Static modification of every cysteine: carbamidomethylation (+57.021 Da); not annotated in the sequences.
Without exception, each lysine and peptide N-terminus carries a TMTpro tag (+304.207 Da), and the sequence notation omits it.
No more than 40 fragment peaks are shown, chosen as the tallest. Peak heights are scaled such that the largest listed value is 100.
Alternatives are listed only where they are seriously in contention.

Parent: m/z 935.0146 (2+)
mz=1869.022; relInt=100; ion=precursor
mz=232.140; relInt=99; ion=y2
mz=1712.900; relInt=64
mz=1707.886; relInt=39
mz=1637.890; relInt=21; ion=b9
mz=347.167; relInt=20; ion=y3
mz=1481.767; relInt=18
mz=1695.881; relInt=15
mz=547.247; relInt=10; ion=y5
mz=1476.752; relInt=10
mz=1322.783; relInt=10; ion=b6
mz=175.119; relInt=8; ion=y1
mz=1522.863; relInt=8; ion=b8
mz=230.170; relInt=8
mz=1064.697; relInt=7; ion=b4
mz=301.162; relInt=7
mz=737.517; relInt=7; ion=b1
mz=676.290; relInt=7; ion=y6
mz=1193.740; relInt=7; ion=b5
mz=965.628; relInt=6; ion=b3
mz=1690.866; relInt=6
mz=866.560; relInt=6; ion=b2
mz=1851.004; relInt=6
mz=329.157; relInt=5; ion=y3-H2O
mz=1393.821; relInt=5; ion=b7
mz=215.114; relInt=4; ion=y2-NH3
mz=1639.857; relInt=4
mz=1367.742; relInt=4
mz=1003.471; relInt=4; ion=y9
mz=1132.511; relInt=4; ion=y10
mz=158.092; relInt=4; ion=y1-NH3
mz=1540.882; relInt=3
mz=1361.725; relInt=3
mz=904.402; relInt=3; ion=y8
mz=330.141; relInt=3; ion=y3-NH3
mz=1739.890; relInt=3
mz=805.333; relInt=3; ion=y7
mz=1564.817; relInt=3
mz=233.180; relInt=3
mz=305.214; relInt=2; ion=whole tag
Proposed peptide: KEVVEEAEN(+0.98)GR
Estimated confidence: 99%
Calculated mass: 1868.0137 Da; Explained intensity: 64%; Protein match: Prothymosin alpha (PTMA, P06454); Protein positions: 21-31; Species: Homo sapiens; Precursor neutral mass: 1868.015 Da

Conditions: The sample comes from Homo sapiens. The protease used was trypsin. Source instrument: Q Exactive HF-X. Multiply charged fragments may be listed at their singly charged m/z, since the data were charge-deconvoluted.